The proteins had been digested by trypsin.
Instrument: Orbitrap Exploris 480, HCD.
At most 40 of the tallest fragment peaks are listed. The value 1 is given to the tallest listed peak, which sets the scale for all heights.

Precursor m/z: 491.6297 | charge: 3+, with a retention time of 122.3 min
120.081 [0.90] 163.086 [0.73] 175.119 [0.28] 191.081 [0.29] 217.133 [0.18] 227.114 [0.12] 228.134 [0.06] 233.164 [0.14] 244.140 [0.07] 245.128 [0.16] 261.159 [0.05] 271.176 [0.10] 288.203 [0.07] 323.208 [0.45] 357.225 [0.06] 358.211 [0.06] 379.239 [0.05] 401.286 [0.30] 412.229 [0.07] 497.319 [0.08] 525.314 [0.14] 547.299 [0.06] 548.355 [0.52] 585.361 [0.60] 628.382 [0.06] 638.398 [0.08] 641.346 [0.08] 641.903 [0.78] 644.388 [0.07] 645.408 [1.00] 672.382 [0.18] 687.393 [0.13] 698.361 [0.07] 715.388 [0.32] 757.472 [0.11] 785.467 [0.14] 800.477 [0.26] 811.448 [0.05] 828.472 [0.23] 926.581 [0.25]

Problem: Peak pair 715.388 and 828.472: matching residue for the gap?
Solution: The match is leucine or isoleucine (L/I): gap 113.084, residue mass 113.084.

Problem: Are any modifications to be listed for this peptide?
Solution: Yes. The peptide carries the following: carbamylation on the N-terminus.

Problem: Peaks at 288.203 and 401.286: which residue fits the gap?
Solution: The residue matching the gap of 113.083 is leucine or isoleucine (L/I), residue mass 113.084.

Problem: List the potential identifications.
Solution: (carb)-FLSRPALPFILR, very likely

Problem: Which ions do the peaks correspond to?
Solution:
  120.081 imm F
  163.086 a1
  175.119 y1
  191.081 b1
  217.133 int(PF-CO)
  233.164 int(FI-CO)
  244.140 int(SR)
  245.128 int(PF)
  261.159 int(FI)
  271.176 y2-NH3
  288.203 y2
  323.208 y5^2+
  357.225 int(LSR)
  358.211 int(LPF)
  401.286 y3
  412.229 int(SRPA)
  547.299 b4
  548.355 y4
  585.361 y10^2+
  628.382 y5-NH3
  641.903 y11^2+
  645.408 y5
  687.393 a6
  698.361 b6-NH3
  715.388 b6
  800.477 a7
  811.448 b7-NH3
  828.472 b7
  926.581 y8